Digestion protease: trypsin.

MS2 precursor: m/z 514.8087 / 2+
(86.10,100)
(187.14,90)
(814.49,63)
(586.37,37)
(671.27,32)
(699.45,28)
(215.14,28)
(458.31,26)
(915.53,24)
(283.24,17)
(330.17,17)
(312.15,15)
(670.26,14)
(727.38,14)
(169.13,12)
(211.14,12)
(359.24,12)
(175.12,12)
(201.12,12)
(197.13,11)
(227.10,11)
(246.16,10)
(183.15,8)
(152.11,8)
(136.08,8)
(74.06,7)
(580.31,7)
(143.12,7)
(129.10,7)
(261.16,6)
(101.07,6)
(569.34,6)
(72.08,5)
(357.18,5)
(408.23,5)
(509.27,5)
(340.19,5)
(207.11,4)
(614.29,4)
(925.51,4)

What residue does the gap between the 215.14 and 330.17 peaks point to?
Between the peaks lies a gap of 115.03, matching aspartate (D), for which the residue mass is 115.03.

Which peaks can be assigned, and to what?
175.12	y1
246.16	y2
359.24	y3
458.31	y4
586.37	y5
699.45	y6
814.49	y7
915.53	y8
215.14	b2
330.17	b3
569.34	y5-NH3
197.13	b2-H2O
312.15	b3-H2O
187.14	a2
357.18	DLQ internal
72.08	imm V
74.06	imm T
86.10	imm L/I
101.07	imm Q

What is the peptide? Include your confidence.
- LTDLQVLAR | 99%

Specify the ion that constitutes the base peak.
The ion observed at m/z 86.10 is imm L/I. It represents the immonium ion of leucine or isoleucine.

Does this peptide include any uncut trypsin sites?
No, none.